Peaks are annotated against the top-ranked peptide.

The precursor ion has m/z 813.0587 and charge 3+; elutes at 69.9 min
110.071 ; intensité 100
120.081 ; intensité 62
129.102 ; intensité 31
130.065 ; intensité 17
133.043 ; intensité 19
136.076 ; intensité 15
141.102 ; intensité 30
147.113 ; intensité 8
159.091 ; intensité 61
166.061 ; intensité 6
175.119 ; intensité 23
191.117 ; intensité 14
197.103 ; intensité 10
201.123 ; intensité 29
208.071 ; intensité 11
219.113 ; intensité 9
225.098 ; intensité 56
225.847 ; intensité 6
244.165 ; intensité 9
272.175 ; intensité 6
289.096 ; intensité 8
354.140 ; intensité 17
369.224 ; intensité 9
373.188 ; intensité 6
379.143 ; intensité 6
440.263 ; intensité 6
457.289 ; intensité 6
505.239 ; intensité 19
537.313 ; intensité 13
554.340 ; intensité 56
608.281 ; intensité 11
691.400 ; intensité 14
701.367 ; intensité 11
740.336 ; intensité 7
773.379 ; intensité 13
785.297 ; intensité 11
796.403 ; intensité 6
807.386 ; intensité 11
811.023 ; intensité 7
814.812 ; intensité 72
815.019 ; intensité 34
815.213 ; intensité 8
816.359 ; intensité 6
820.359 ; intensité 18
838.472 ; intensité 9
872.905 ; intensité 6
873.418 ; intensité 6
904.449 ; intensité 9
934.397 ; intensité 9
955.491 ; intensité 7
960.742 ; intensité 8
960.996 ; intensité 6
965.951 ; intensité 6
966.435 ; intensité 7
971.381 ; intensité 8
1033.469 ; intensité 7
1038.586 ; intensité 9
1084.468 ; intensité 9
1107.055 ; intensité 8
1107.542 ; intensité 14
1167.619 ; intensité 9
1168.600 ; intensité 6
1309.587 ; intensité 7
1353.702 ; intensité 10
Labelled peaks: no ion series assigned
Proposed peptide: not identified

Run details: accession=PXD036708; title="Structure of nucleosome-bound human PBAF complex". The sample was sourced from Homo sapiens. Sample details: strain: Expi293F; material: purified recombinant PBAF complex bound to acetylated nucleosome; treatment: DSS cross-linking with ADP-BeF3. Proteins were subjected to digestion with trypsin. Which instrument and fragmentation? Q Exactive and HCD.